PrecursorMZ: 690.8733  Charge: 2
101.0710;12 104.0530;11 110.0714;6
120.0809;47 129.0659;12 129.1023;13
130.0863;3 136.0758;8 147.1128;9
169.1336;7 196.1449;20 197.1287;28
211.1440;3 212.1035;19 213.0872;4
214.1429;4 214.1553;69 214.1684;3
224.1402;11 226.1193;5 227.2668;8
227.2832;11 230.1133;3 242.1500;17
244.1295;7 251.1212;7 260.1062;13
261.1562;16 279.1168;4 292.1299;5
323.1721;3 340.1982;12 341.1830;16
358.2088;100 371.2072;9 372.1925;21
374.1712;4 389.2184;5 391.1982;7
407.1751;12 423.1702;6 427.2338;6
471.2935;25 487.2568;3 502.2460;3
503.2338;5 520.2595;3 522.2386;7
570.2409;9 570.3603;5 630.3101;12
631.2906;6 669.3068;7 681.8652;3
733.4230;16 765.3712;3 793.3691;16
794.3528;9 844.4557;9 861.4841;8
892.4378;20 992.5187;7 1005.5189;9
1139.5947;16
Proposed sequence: QIFMQYVLPNK 0.99
Mods: none; Chemical formula: C65H101N15O16S; Precursor mass error: +3.5 ppm; Bond coverage: 9 of 10; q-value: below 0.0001; Residues the ladder does not order: Q1-I2
What each peak is:
101.0710;12[a1] 104.0530;11[imm. M] 110.0714;6[none]
120.0809;47[imm. F] 129.0659;12[none] 129.1023;13[y1-H2O]
130.0863;3[y1-NH3] 136.0758;8[imm. Y] 147.1128;9[y1]
169.1336;7[none] 196.1449;20[none] 197.1287;28[none]
211.1440;3[internal-LP] 212.1035;19[internal-PN] 213.0872;4[none]
214.1429;4[none] 214.1553;69[a2] 214.1684;3[none]
224.1402;11[b2-H2O] 226.1193;5[none] 227.2668;8[none]
227.2832;11[none] 230.1133;3[none] 242.1500;17[b2]
244.1295;7[y2-NH3] 251.1212;7[internal-FM-CO] 260.1062;13[internal-MQ]
261.1562;16[y2] 279.1168;4[internal-FM] 292.1299;5[internal-QY]
323.1721;3[none] 340.1982;12[y3-H2O] 341.1830;16[y3-NH3]
358.2088;100[y3] 371.2072;9[b3-H2O] 372.1925;21[b3-NH3]
374.1712;4[none] 389.2184;5[b3] 391.1982;7[internal-QYV]
407.1751;12[internal-FMQ] 423.1702;6[internal-MQY] 427.2338;6[none]
471.2935;25[y4] 487.2568;3[none] 502.2460;3[b4-H2O]
503.2338;5[b4-NH3] 520.2595;3[b4] 522.2386;7[internal-MQYV]
570.2409;9[internal-FMQY] 570.3603;5[y5] 630.3101;12[b5-H2O]
631.2906;6[b5-NH3] 669.3068;7[none] 681.8652;3[precursor-H2O++]
733.4230;16[y6] 765.3712;3[none] 793.3691;16[b6-H2O]
794.3528;9[b6-NH3] 844.4557;9[y7-NH3] 861.4841;8[y7]
892.4378;20[b7-H2O] 992.5187;7[y8] 1005.5189;9[b8-H2O]
1139.5947;16[y9]

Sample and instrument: Proteolysis was carried out with trypsin. Fragmentation method: HCD.